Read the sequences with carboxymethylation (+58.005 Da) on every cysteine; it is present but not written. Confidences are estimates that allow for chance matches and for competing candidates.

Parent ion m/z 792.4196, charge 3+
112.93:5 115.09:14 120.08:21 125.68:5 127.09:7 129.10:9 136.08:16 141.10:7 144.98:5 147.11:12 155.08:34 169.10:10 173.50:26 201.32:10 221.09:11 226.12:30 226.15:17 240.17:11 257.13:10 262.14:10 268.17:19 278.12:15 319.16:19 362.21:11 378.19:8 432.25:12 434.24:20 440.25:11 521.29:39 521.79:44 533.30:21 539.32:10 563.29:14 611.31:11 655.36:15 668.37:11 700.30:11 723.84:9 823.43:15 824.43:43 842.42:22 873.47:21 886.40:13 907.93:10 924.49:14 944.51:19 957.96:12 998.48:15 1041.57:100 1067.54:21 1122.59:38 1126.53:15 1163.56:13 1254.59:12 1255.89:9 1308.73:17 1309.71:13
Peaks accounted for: 147.11 [y1 +K]; 873.47 [y8]; 944.51 [y9 +A]; 1041.57 [y10 +P]; 521.29 [y10²⁺]; 1308.73 [y13 +PGL]; 440.25 [b4]; 539.32 [b5 +V]; 668.37 [b6 +E]; 842.42 [b8 +SS]; 1067.54 [b10 +PQ]; 129.10 [y1-H2O]; 824.43 [b8-H2O]; 226.12 [internal PAG]; 268.17 [internal PGL]; 521.79 [y10²⁺ 13C]
Proposed peptide: TPIQVESSPQPGLPAGEQLEGLK
P(correct): 90%
Modifications: none | Chemical formula: C104H171N27O36 | Calculated monoisotopic mass: 2374.2380 Da | Matched intensity: 43% | Order not shown by the fragments: T1-Q4, P9-Q10, P11-L13, G16-L22

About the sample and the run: The sample was prepared from Homo sapiens. Conditions of this sample: material: immortalized podocytes, streptavidin pulldown; treatment: BioID bait Rac1; genotype: wild type. Proteolysis: trypsin. Data were collected on Orbitrap Fusion.